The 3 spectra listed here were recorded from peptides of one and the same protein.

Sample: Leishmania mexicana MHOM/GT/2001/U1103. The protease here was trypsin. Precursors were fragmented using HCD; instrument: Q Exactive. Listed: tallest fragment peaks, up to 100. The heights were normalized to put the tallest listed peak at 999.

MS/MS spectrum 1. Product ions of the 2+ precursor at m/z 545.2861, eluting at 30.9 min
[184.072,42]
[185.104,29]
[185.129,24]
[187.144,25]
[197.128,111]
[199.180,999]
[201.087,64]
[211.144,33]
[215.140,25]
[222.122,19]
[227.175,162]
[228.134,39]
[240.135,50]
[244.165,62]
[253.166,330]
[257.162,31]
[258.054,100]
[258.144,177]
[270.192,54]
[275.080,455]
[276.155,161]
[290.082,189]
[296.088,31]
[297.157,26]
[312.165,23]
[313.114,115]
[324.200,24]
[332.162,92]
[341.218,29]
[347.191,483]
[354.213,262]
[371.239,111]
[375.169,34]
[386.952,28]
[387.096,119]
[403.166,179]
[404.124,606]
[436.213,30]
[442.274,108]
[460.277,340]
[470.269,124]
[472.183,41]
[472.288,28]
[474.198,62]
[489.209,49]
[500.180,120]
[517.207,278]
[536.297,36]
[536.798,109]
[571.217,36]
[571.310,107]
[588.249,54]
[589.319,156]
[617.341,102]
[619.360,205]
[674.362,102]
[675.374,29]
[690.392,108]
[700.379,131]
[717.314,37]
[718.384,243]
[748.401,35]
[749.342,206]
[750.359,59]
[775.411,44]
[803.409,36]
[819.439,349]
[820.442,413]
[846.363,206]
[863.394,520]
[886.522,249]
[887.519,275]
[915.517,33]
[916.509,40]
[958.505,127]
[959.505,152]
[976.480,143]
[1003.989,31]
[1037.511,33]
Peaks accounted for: 276.155 [y2 +EK]; 347.191 [y3 +A]; 460.277 [y4 +I]; 589.319 [y5 +E]; 749.342 [y6 +C[Carbamidomethyl]]; 863.394 [y7 +N]; 976.480 [y8 +L]; 227.175 [b2 +LL]; 341.218 [b3 +N]; 258.144 [y2-H2O]; 571.310 [y5-H2O]; 846.363 [y7-NH3]; 199.180 [a2]; 403.166 [C[Carbamidomethyl]EI internal]; 404.124 [NC[Carbamidomethyl]E internal]; 517.207 [LNC[Carbamidomethyl]E internal]
Interpretation: LLNC[Carbamidomethyl]EIAEK
Match confidence: confident

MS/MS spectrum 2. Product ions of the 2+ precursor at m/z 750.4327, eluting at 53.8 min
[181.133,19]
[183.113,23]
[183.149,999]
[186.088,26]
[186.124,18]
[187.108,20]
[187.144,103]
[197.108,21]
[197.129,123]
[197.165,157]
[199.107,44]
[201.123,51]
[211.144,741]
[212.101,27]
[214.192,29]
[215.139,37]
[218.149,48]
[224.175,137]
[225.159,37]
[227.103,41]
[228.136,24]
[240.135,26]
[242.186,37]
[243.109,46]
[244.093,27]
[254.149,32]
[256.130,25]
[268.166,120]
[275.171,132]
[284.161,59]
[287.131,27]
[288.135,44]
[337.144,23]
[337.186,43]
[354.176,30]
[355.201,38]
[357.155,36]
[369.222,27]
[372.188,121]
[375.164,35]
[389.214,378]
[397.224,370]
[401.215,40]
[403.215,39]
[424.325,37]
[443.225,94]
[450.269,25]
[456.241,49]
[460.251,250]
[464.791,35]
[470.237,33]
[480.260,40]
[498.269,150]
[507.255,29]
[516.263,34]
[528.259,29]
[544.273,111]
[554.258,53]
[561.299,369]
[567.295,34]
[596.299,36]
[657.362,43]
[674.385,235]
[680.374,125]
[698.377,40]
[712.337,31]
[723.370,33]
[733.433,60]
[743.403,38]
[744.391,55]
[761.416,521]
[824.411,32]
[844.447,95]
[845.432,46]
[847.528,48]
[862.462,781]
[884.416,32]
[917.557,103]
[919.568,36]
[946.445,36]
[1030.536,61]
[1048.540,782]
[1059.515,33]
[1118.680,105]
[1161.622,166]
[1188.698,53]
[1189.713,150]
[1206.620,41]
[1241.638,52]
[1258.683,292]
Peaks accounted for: 218.149 [y2 +AK]; 275.171 [y3 +G]; 389.214 [y4 +N]; 460.251 [y5 +A]; 561.299 [y6 +T]; 674.385 [y7 +L]; 761.416 [y8 +S]; 862.462 [y9 +T]; 1048.540 [y10 +W]; 1161.622 [y11 +L]; 1258.683 [y12 +P]; 242.186 [b2 +KL]; 201.123 [y2-NH3]; 372.188 [y4-NH3]; 443.225 [y5-NH3]; 544.273 [y6-NH3]; 657.362 [y7-NH3]; 743.403 [y8-H2O]; 744.391 [y8-NH3]; 844.447 [y9-H2O]; 845.432 [y9-NH3]; 1030.536 [y10-H2O]; 516.263 [y10-NH3++]; 224.175 [b2-H2O]; 225.159 [b2-NH3]; 214.192 [a2]; 183.149 [LP-CO internal]; 186.088 [AN internal]; 187.144 [LT-CO internal]; 197.129 [LT-H2O internal]; 211.144 [LP internal]; 215.139 [LT internal]; 243.109 [ANG internal]; 288.135 [WT internal]; 357.155 [WTS-H2O internal]; 375.164 [WTS internal]; 397.224 [PLW internal]; 403.215 [TSLT internal]; 498.269 [PLWT internal]
Interpretation: KLPLWTSLTANGAK
Match confidence: confident

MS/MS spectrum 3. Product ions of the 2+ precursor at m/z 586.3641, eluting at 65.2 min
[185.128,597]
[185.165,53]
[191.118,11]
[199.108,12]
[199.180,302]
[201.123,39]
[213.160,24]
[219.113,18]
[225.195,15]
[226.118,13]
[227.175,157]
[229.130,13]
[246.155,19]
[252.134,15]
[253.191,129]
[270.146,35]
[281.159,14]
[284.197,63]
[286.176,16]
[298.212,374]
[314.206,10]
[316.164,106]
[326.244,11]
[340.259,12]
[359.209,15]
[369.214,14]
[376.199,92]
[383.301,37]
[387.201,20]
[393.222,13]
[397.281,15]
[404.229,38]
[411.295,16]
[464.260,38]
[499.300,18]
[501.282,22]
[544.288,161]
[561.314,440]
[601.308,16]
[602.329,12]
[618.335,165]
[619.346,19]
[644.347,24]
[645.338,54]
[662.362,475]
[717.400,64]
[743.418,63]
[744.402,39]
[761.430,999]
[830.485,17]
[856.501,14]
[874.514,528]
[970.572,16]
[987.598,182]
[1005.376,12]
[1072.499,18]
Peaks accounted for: 246.155 [y2 +AR]; 393.222 [y3 +F]; 464.260 [y4 +A]; 561.314 [y5 +P]; 281.159 [y5++]; 662.362 [y6 +T]; 761.430 [y7 +V]; 874.514 [y8 +I]; 987.598 [y9 +L]; 185.128 [b2 +AL]; 298.212 [b3 +L]; 411.295 [b4 +I]; 229.130 [y2-NH3]; 376.199 [y3-NH3]; 544.288 [y5-NH3]; 644.347 [y6-H2O]; 645.338 [y6-NH3]; 743.418 [y7-H2O]; 744.402 [y7-NH3]; 856.501 [y8-H2O]; 970.572 [y9-NH3]; 383.301 [a4]; 185.165 [IV-CO internal]; 191.118 [AF-CO internal]; 199.108 [TP internal]; 199.180 [LL-CO internal]; 201.123 [VT internal]; 213.160 [IV internal]; 219.113 [AF internal]; 227.175 [LL internal]; 252.134 [TPA-H2O internal]; 270.146 [TPA internal]; 314.206 [IVT internal]; 316.164 [PAF internal]; 326.244 [LIV internal]; 340.259 [LLI internal]; 369.214 [VTPA internal]; 387.201 [PAFA internal]
Interpretation: ALLIVTPAFAR
Match confidence: confident

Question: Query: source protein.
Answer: Uncharacterized protein (LMXM_13_1050, E9APC9).

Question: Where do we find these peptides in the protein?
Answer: ALLIVTPAFAR (22-32), LLNCEIAEK (58-66), KLPLWTSLTANGAK (150-163).

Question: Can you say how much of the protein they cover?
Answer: In residues: 34 of 234, or 15%.